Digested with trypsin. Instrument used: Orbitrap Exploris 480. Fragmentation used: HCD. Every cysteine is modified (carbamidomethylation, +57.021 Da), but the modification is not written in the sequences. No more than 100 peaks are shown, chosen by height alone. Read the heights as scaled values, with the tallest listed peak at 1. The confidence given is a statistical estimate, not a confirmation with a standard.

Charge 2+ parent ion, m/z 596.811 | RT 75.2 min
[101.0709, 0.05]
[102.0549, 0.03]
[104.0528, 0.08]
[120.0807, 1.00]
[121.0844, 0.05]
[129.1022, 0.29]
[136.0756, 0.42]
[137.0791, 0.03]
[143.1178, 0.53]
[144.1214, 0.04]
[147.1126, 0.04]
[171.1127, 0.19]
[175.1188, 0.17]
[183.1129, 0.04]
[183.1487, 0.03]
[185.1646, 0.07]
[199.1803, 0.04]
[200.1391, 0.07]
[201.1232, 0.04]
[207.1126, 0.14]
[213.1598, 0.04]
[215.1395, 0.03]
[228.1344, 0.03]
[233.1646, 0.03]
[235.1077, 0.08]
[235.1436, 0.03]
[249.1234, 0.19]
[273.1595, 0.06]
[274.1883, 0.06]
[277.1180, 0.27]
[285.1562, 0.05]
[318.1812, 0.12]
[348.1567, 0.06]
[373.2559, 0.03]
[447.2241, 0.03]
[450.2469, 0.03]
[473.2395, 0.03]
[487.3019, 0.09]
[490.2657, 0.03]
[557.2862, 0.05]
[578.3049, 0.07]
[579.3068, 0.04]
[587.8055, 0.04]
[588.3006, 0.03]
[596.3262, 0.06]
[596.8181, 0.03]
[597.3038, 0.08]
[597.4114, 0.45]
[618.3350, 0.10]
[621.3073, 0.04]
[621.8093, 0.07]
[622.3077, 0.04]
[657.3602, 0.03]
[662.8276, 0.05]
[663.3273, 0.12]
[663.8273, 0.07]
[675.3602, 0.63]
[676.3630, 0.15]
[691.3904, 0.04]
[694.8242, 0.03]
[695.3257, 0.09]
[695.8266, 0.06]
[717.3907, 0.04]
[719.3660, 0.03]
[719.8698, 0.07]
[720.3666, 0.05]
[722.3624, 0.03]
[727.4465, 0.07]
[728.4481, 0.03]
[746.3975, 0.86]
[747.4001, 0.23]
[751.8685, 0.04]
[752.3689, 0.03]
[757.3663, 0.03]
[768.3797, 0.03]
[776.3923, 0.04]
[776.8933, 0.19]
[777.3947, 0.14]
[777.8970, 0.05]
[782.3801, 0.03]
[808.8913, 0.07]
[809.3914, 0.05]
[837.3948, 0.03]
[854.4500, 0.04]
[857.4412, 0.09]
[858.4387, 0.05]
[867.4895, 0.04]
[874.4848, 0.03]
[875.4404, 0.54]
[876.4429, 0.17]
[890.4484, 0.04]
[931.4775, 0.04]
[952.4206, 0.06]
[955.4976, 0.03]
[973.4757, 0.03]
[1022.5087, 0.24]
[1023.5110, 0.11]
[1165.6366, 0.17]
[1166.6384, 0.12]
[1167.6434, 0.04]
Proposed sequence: GLFEAGMNVVR
Estimated probability: 99%
Lower-ranked matches: n/a
Formula: C52H85N15O15S; Calculated mass: 1191.6070 Da; Bond coverage: 9 of 10; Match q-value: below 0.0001; Residues the ladder does not order: G1-L2
What each peak is:
m/z 175.12: y1
m/z 274.19: y2
m/z 373.26: y3
m/z 487.30: y4
m/z 618.34: y5
m/z 675.36: y6
m/z 746.40: y7
m/z 875.44: y8
m/z 1022.51: y9
m/z 171.11: b2
m/z 318.18: b3
m/z 447.22: b4
m/z 143.12: a2
m/z 587.81: p-H2O^2
m/z 249.12: int FE-CO
m/z 277.12: int FE
m/z 348.16: int FEA
m/z 102.05: imm(E)
m/z 104.05: imm(M)
m/z 120.08: imm(F)
m/z 121.08: imm(F) isotope
m/z 144.12: a2 isotope
m/z 676.36: y6 isotope
m/z 747.40: y7 isotope
m/z 876.44: y8 isotope
m/z 1023.51: y9 isotope
Further peaks fit a co-eluting peptide: YAAGMKPLTYLQFQR [z=3] - b2 235.11, y3 450.25, y4 578.30, y5 691.39, y6 854.45, y7 955.50, y9 1165.64